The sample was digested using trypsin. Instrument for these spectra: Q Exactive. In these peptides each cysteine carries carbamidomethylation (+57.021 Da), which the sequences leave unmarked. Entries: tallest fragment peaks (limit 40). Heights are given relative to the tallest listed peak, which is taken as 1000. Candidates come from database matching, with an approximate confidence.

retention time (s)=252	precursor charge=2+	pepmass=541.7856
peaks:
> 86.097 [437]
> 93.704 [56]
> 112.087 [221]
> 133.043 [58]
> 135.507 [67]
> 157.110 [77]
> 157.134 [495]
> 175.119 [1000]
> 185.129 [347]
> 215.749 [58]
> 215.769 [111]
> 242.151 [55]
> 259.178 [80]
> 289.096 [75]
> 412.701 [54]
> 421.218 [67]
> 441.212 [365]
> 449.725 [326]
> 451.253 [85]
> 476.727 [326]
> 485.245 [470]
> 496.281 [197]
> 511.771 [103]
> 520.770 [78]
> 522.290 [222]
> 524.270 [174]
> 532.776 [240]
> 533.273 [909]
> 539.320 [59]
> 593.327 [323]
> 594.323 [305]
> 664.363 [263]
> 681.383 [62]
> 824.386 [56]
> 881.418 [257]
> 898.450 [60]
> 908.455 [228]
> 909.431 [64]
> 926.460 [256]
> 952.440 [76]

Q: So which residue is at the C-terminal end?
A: It is arginine (R).

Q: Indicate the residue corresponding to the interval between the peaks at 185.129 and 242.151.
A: The gap amounts to 57.022; the matching residue is glycine (G) at residue mass 57.021.

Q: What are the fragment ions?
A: 86.10 -> Imm-L/I, 112.09 -> Imm-R-NH3, 133.04 -> Imm-C(cam), 157.11 -> y1-H2O, 157.13 -> a2, 175.12 -> y1, 185.13 -> b2, 242.15 -> b3, 289.10 -> internal-AGC, 412.70 -> y7-NH3++, 421.22 -> y7++, 441.21 -> y8-NH3++, 449.73 -> y8++, 451.25 -> y3-NH3, 476.73 -> y9-NH3++, 485.25 -> y9++, 522.29 -> y4-NH3, 532.78 -> prec-H2O++, 533.27 -> prec-NH3++, 539.32 -> y4, 593.33 -> y5-NH3, 664.36 -> y6-NH3, 681.38 -> y6, 881.42 -> y8-NH3, 898.45 -> y8, 908.46 -> b9

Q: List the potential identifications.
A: LAGCAAAHRR (0.99)